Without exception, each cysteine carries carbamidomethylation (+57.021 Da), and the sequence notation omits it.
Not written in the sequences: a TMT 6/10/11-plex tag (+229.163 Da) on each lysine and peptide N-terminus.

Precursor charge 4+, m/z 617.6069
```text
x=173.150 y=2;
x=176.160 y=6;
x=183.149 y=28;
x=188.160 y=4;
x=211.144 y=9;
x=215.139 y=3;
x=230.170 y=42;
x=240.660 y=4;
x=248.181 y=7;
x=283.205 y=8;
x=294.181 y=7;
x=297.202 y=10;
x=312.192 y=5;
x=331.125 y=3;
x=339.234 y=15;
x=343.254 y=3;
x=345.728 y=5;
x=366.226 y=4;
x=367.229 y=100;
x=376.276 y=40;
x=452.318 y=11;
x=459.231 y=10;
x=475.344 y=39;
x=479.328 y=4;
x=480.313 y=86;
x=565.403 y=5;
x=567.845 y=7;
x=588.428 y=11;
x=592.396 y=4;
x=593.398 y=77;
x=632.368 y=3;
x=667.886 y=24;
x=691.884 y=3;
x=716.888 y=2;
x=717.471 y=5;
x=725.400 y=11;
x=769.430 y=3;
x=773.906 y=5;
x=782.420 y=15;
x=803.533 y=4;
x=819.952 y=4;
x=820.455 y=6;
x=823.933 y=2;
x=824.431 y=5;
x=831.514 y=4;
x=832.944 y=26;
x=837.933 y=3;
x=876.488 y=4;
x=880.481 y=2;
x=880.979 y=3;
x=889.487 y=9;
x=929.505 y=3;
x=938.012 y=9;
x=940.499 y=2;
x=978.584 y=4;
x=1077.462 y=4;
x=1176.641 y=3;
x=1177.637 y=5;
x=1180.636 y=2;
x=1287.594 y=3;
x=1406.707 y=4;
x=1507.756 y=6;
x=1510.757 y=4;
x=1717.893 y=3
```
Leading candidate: HILPLTNDAERFNEIVK (confidence 99%)
Precursor mass error: -0.6 ppm; Matched intensity: 86%; Protein: Integrin beta-6 (ITGB6, P18564); Protein positions: 212-228; Measured neutral mass: 2466.398 Da; Order taken from the database: none
Peak labels:
```text
x=173.150 y=2 [unassigned];
x=176.160 y=6 [unassigned];
x=183.149 y=28 [int(LP-CO)];
x=188.160 y=4 [unassigned];
x=211.144 y=9 [int(LP)];
x=215.139 y=3 [int(LT)];
x=230.170 y=42 [cleaved tag];
x=240.660 y=4 [b2^2];
x=248.181 y=7 [unassigned];
x=283.205 y=8 [unassigned];
x=294.181 y=7 [int(PLT-H2O)];
x=297.202 y=10 [b3^2];
x=312.192 y=5 [int(PLT)];
x=331.125 y=3 [int(TND)];
x=339.234 y=15 [a1];
x=343.254 y=3 [unassigned];
x=345.728 y=5 [b4^2];
x=366.226 y=4 [unassigned];
x=367.229 y=100 [b1];
x=376.276 y=40 [y1];
x=452.318 y=11 [a2];
x=459.231 y=10 [unassigned];
x=475.344 y=39 [y2];
x=479.328 y=4 [unassigned];
x=480.313 y=86 [b2];
x=565.403 y=5 [a3];
x=567.845 y=7 [y7^2];
x=588.428 y=11 [y3];
x=592.396 y=4 [unassigned];
x=593.398 y=77 [b3];
x=632.368 y=3 [y8^2];
x=667.886 y=24 [y9^2];
x=691.884 y=3 [unassigned];
x=716.888 y=2 [y10-NH3^2];
x=717.471 y=5 [y4];
x=725.400 y=11 [y10^2];
x=769.430 y=3 [unassigned];
x=773.906 y=5 [y11-NH3^2];
x=782.420 y=15 [y11^2];
x=803.533 y=4 [b5];
x=819.952 y=4 [unassigned];
x=820.455 y=6 [unassigned];
x=823.933 y=2 [y12-H2O^2];
x=824.431 y=5 [y12-NH3^2];
x=831.514 y=4 [y5];
x=832.944 y=26 [y12^2];
x=837.933 y=3 [unassigned];
x=876.488 y=4 [unassigned];
x=880.481 y=2 [y13-H2O^2];
x=880.979 y=3 [y13-NH3^2];
x=889.487 y=9 [y13^2];
x=929.505 y=3 [y14-NH3^2];
x=938.012 y=9 [y14^2];
x=940.499 y=2 [b14^2];
x=978.584 y=4 [y6];
x=1077.462 y=4 [unassigned];
x=1176.641 y=3 [unassigned];
x=1177.637 y=5 [unassigned];
x=1180.636 y=2 [unassigned];
x=1287.594 y=3 [unassigned];
x=1406.707 y=4 [unassigned];
x=1507.756 y=6 [unassigned];
x=1510.757 y=4 [unassigned];
x=1717.893 y=3 [unassigned]
```

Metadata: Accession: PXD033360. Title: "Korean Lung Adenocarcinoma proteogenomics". The sample material stems from Homo sapiens. The peptides come from proteins digested with trypsin. The fragmentation method was HCD, and the measurements were made on Q Exactive.